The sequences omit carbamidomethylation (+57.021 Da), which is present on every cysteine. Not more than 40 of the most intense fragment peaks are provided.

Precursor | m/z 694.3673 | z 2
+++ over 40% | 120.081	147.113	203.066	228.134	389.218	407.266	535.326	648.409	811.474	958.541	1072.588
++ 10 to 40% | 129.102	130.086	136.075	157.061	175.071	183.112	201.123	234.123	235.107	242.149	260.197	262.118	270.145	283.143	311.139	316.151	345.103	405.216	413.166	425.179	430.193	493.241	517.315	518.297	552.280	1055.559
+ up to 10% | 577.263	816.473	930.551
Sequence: SDLNFYLQFLK
Chance of being right: 99%
Modified residues: none; Monoisotopic mass: 1386.7184 Da; Error: +1.2 ppm; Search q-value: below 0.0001; From protein: V-type proton ATPase subunit H (VhaSFD, Q9V3J1); Position in protein: 156-166; Organism: Drosophila melanogaster; Measured neutral mass: 1386.720 Da; Order not fixed by the main ion series: S1-D2
Ion assignments: y6 811.474, y7 958.541, y5 648.409, y3 407.266, b2 203.066, y1 147.113, internal-LN 228.134, y4 535.326, y8 1072.588, F immonium 120.081, internal-LQF 389.218, y1-H2O 129.102, a2 175.071, y4-NH3 518.297, y1-NH3 130.086, y2 260.197, internal-YLQ 405.216, Y immonium 136.075, b3 316.151, internal-LQ 242.149, internal-NF-CO 234.123, b4-NH3 413.166, internal-NFY 425.179, y8-NH3 1055.559, internal-NF 262.118, b4 430.193, internal-FY-CO 283.143, internal-FY 311.139, y4-H2O 517.315, internal-FYLQ 552.280, b5 577.263

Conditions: Organism: Drosophila melanogaster. Recorded for this sample: material: flight muscle. Protease for the digest: trypsin. The measurements used Q Exactive HF as the mass spectrometer and HCD for fragmentation.